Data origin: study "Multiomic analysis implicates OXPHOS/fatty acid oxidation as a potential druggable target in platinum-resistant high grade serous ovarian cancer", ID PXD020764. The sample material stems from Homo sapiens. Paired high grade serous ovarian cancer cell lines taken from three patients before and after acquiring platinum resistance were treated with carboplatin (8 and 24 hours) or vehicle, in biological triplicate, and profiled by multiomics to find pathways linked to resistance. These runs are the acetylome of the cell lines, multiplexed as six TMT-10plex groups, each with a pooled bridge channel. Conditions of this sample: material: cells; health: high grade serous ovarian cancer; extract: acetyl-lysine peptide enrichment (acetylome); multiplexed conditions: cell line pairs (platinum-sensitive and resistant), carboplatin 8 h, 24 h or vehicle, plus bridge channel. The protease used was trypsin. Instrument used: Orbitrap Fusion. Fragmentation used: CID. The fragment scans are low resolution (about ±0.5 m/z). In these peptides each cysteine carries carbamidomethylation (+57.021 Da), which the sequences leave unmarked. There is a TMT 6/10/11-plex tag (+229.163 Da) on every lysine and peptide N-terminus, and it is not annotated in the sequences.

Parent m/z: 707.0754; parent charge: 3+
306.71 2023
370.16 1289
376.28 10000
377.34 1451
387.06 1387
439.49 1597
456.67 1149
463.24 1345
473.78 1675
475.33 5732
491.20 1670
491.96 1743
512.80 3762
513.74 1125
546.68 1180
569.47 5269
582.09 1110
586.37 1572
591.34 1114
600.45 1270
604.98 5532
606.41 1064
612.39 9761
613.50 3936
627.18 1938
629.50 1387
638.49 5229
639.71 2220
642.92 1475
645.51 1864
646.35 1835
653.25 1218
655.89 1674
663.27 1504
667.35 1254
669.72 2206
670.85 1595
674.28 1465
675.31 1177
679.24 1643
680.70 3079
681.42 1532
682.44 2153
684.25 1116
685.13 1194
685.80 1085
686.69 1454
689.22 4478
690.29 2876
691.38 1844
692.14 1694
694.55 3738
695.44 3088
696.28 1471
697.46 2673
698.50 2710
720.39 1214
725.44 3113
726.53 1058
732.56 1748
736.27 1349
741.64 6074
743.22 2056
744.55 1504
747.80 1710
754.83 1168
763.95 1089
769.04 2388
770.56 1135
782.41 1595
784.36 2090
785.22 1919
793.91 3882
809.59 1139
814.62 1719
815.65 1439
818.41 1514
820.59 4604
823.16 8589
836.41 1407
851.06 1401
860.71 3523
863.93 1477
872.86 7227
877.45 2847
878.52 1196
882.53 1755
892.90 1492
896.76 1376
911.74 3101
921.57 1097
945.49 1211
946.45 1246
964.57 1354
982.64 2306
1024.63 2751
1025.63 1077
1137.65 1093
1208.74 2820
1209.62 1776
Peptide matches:
* VNFSEAFIAWIHVK (confidence 0.99)
Chemical formula: C97[13C]8H157N21[15N]2O23 | Error: +0.6 ppm | Matched intensity: 37% | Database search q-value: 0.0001 | Source protein: V-type proton ATPase subunit C 1 (ATP6V1C1, P21283)
Interpreted peaks: 376.28 y1 | 377.34 y1 isotope | 475.33 y2 | 512.80 b7^2+ | 569.47 b8^2+ | 604.98 b9^2+ | 612.39 y3 | 613.50 y3 isotope | 725.44 y4 | 726.53 y4 isotope | 823.16 b12^2+ | 872.86 b13^2+ | 877.45 b6 | 878.52 b6 isotope | 911.74 y5 | 964.57 y6-18 | 982.64 y6 | 1024.63 b7 | 1025.63 b7 isotope | 1137.65 b8 | 1208.74 b9 | 1209.62 b9 isotope